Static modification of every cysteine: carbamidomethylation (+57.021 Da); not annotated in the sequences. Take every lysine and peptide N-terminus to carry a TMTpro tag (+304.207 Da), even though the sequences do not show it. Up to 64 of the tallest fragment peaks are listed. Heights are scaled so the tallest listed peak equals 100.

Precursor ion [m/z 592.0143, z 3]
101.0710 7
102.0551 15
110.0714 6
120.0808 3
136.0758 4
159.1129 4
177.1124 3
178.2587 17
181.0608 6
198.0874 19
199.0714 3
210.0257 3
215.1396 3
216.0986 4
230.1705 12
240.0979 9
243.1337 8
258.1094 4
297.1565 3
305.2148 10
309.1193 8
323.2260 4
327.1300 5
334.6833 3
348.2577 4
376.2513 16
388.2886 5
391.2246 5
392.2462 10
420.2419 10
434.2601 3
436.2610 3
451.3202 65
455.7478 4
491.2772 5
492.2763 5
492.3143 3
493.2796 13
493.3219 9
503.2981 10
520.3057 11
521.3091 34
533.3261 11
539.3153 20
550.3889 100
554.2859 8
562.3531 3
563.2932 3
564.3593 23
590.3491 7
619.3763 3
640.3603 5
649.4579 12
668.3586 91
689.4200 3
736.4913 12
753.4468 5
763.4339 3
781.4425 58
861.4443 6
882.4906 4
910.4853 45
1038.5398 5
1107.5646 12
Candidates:
- AYELEQSVVK (very strong, 99%)
Intensity explained: 70%
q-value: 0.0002
Source protein: Phosphorylase b kinase regulatory subunit alpha, skeletal muscle isoform (Phka1, P18826)
Location: 74-83
Neutral mass: 1773.021 Da
Identified fragments: 101.0710 (imm(Q)) | 102.0551 (imm(E)) | 136.0758 (imm(Y)) | 198.0874 (internal QS-H2O) | 215.1396 (internal EL-CO) | 216.0986 (internal QS) | 240.0979 (internal EQ-H2O) | 243.1337 (internal EL) | 258.1094 (internal EQ) | 305.2148 (tag ion) | 348.2577 (a1) | 376.2513 (b1) | 451.3202 (y1) | 521.3091 (b2-H2O) | 539.3153 (b2) | 550.3889 (y2) | 640.3603 (a3) | 649.4579 (y3) | 668.3586 (b3) | 736.4913 (y4) | 753.4468 (a4) | 763.4339 (b4-H2O) | 781.4425 (b4) | 882.4906 (a5) | 910.4853 (b5) | 1038.5398 (b6) | 1107.5646 (b7-H2O)

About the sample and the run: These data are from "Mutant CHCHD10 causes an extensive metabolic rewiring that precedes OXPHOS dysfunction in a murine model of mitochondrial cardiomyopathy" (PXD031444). The sample material stems from Mus musculus. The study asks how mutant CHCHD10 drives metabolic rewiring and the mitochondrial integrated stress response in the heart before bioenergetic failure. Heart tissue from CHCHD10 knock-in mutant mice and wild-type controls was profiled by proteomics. Sample details: material: heart. Proteins were digested with trypsin. For these measurements the instrument was Orbitrap Fusion Lumos and fragmentation was done by HCD.